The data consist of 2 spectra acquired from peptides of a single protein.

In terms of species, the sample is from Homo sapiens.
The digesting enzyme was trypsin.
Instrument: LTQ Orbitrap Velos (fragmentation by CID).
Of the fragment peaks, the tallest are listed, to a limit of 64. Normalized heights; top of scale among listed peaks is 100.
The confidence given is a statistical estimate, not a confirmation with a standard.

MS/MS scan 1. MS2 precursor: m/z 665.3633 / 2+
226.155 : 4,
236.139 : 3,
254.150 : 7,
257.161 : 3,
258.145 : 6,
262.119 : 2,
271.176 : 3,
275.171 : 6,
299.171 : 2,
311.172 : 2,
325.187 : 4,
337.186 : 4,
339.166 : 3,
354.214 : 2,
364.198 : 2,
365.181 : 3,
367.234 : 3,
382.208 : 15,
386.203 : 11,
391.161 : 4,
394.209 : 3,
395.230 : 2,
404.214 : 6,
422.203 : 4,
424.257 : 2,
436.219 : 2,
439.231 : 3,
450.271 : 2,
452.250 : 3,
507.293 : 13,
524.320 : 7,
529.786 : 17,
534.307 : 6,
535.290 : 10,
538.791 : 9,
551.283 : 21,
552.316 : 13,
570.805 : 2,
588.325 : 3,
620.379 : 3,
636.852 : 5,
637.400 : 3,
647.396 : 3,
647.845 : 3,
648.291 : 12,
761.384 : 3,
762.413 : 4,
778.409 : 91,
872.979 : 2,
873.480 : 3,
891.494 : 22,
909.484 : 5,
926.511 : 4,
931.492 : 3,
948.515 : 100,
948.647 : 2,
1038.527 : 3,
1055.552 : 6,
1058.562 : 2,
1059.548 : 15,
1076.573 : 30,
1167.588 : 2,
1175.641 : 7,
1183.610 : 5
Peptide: GPVQGIINFEQK (prob. 99%)
Peak assignments:
226.155 : 4 "a3",
236.139 : 3 "b3-H2O",
254.150 : 7 "b3",
257.161 : 3 "y2-H2O",
258.145 : 6 "y2-NH3",
262.119 : 2 "NF internal",
271.176 : 3 "none",
275.171 : 6 "y2",
299.171 : 2 "QGI internal",
311.172 : 2 "none",
325.187 : 4 "PVQ internal",
337.186 : 4 "none",
339.166 : 3 "none",
354.214 : 2 "a4",
364.198 : 2 "b4-H2O",
365.181 : 3 "b4-NH3",
367.234 : 3 "none",
382.208 : 15 "b4",
386.203 : 11 "y3-H2O",
391.161 : 4 "NFE internal",
394.209 : 3 "none",
395.230 : 2 "none",
404.214 : 6 "y3",
422.203 : 4 "b5-NH3",
424.257 : 2 "none",
436.219 : 2 "none",
439.231 : 3 "b5",
450.271 : 2 "none",
452.250 : 3 "none",
507.293 : 13 "none",
524.320 : 7 "a6",
529.786 : 17 "y9-H2O 2+",
534.307 : 6 "b6-H2O",
535.290 : 10 "b6-NH3",
538.791 : 9 "y9 2+",
551.283 : 21 "y4",
552.316 : 13 "b6",
570.805 : 2 "none",
588.325 : 3 "y10 2+",
620.379 : 3 "none",
636.852 : 5 "y11 2+",
637.400 : 3 "none",
647.396 : 3 "none",
647.845 : 3 "none",
648.291 : 12 "none",
761.384 : 3 "y6-NH3",
762.413 : 4 "b8-NH3",
778.409 : 91 "y6",
872.979 : 2 "none",
873.480 : 3 "y7-H2O",
891.494 : 22 "y7",
909.484 : 5 "b9-NH3",
926.511 : 4 "b9",
931.492 : 3 "y8-NH3",
948.515 : 100 "y8",
948.647 : 2 "none",
1038.527 : 3 "b10-NH3",
1055.552 : 6 "b10",
1058.562 : 2 "y9-H2O",
1059.548 : 15 "y9-NH3",
1076.573 : 30 "y9",
1167.588 : 2 "none",
1175.641 : 7 "y10",
1183.610 : 5 "b11"

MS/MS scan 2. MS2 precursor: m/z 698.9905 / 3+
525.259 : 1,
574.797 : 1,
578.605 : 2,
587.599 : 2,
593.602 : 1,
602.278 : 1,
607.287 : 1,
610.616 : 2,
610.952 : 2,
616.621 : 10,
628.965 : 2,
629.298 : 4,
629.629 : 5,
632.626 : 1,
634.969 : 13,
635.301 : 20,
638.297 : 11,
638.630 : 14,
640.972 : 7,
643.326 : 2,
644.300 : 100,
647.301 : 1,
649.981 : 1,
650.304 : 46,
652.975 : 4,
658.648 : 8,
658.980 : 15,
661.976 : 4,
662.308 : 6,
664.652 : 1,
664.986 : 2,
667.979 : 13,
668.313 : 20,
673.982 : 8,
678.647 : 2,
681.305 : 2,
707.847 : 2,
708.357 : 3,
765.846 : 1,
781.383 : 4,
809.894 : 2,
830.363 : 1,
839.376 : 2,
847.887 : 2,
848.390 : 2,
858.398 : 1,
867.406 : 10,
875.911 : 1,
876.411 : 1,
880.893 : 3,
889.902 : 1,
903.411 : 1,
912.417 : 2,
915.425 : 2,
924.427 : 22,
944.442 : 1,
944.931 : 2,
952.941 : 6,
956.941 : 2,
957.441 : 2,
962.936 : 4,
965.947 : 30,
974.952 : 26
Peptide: GLTEGLHGFHVHEFGDNTAG (prob. 99%)
Peak assignments:
525.259 : 1 "b10 2+",
574.797 : 1 "b11 2+",
578.605 : 2 "none",
587.599 : 2 "none",
593.602 : 1 "none",
602.278 : 1 "none",
607.287 : 1 "none",
610.616 : 2 "none",
610.952 : 2 "none",
616.621 : 10 "none",
628.965 : 2 "none",
629.298 : 4 "none",
629.629 : 5 "none",
632.626 : 1 "none",
634.969 : 13 "none",
635.301 : 20 "none",
638.297 : 11 "none",
638.630 : 14 "none",
640.972 : 7 "none",
643.326 : 2 "b12 2+",
644.300 : 100 "none",
647.301 : 1 "none",
649.981 : 1 "none",
650.304 : 46 "none",
652.975 : 4 "none",
658.648 : 8 "none",
658.980 : 15 "none",
661.976 : 4 "none",
662.308 : 6 "none",
664.652 : 1 "none",
664.986 : 2 "none",
667.979 : 13 "none",
668.313 : 20 "none",
673.982 : 8 "none",
678.647 : 2 "none",
681.305 : 2 "none",
707.847 : 2 "b13 2+",
708.357 : 3 "none",
765.846 : 1 "none",
781.383 : 4 "b14 2+",
809.894 : 2 "b15 2+",
830.363 : 1 "none",
839.376 : 2 "y16-NH3 2+",
847.887 : 2 "y16 2+",
848.390 : 2 "y16 2+ iso1",
858.398 : 1 "b16-H2O 2+",
867.406 : 10 "b16 2+",
875.911 : 1 "none",
876.411 : 1 "none",
880.893 : 3 "none",
889.902 : 1 "none",
903.411 : 1 "y17-H2O 2+",
912.417 : 2 "y17 2+",
915.425 : 2 "b17-H2O 2+",
924.427 : 22 "b17 2+",
944.442 : 1 "none",
944.931 : 2 "none",
952.941 : 6 "none",
956.941 : 2 "none",
957.441 : 2 "none",
962.936 : 4 "y18 2+",
965.947 : 30 "b18-H2O 2+",
974.952 : 26 "b18 2+"

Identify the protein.
Superoxide dismutase [Cu-Zn] (SOD1, P00441).

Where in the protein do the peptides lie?
GPVQGIINFEQK (13-24), GLTEGLHGFHVHEFGDNTAG (38-57).

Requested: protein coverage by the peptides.
Sequence coverage is 21% (32 of 154 residues).